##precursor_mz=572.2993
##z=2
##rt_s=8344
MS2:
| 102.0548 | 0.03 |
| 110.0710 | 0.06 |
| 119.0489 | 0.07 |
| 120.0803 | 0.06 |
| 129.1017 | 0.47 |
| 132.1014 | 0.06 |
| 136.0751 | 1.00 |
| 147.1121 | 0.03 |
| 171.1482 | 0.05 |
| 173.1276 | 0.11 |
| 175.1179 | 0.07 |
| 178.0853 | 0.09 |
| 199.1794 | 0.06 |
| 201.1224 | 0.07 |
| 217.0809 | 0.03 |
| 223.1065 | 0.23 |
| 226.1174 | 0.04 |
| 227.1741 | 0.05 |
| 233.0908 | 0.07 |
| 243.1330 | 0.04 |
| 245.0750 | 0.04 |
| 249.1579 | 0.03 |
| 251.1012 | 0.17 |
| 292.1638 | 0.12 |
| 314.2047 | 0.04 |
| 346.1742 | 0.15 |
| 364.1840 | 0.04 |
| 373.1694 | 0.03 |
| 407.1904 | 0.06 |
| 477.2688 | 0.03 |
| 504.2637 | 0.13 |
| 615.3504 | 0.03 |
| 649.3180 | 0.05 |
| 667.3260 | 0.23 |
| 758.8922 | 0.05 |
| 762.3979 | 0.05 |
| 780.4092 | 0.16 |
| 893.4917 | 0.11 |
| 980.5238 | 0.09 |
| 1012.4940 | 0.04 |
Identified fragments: Y immonium (136.0751) | y_5 (667.3260) | a_2 (223.1065) | b_2 (251.1012) | y_6 (780.4092) | b_3-H2O (346.1742) | y_4 (504.2637) | int YK (292.1638) | y_7 (893.4917) | int SL-CO (173.1276) | y_8 (980.5238) | int SL (201.1224) | b_2-H2O (233.0908) | y_1 (132.1014) | int LL-CO (199.1794) | int YKD (407.1904) | int LL (227.1741) | y_6-H2O (762.3979) | y_5-H2O (649.3180) | b_3 (364.1840) | int DE (245.0750) | int SLL (314.2047) | y_2-H2O (243.1330) | b_8 (1012.4940) | int KDE (373.1694) | E immonium (102.0548) | int DE-CO (217.0809) | b_4 (477.2688)
First choice: YSLLYKDEL
Match confidence: 99%
Mass error: -1.7 ppm; Intensity explained: 76%; Protein's organism: Brugia malayi; Order taken from the database: K6-E8

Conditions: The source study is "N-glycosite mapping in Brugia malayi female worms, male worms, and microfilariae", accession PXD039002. The sample originates from Brugia malayi. Experimental condition: material: whole worms; time: adult male; treatment: PNGase F deglycosylation in 18O water; extract: total tryptic peptides (no enrichment). enzyme=trypsin. Which instrument? Q Exactive.